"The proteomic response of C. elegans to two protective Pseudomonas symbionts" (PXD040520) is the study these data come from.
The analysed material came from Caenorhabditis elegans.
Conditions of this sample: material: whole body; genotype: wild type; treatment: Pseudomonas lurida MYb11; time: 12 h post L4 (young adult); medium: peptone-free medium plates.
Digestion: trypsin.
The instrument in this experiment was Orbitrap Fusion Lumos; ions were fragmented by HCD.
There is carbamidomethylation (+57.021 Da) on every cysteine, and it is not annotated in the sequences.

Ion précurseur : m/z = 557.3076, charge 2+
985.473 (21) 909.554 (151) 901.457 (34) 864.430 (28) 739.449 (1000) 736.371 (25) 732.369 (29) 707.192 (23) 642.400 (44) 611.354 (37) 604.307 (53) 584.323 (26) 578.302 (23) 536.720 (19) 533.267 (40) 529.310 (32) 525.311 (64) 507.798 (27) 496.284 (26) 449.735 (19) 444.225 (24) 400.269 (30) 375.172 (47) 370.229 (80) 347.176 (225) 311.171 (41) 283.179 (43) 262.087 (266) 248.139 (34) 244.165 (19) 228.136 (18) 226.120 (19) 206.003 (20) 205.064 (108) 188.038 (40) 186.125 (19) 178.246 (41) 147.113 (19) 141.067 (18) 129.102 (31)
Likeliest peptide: GM(ox)GLPLERPK
ID confidence: 99%
Mods: oxidation on M2
Molecular formula: C48H84N14O14S
Bond coverage: 8 of 9
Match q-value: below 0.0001
Protein: Probable citrate synthase, mitochondrial (cts-1, P34575)
Precursor neutral mass: 1112.601 Da
Stretches of unproven order: G1-M2
Assignments:
* 129.102 = y1-H2O
* 141.067 = b2-CH4SO
* 147.113 = y1
* 205.064 = b2
* 244.165 = y2
* 262.087 = b3
* 311.171 = b4-CH4SO
* 347.176 = a4
* 370.229 = y6²⁺
* 375.172 = b4
* 400.269 = y3
* 525.311 = prec-CH4SO²⁺
* 529.310 = y4
* 642.400 = y5
* 739.449 = y6
* 909.554 = y8
Further peaks fit a co-eluting peptide: YAHVIVAGEGAAGNNTK (3+, m/z 557.95): y5 533.267, b5 584.323, y6 604.307, y8 732.369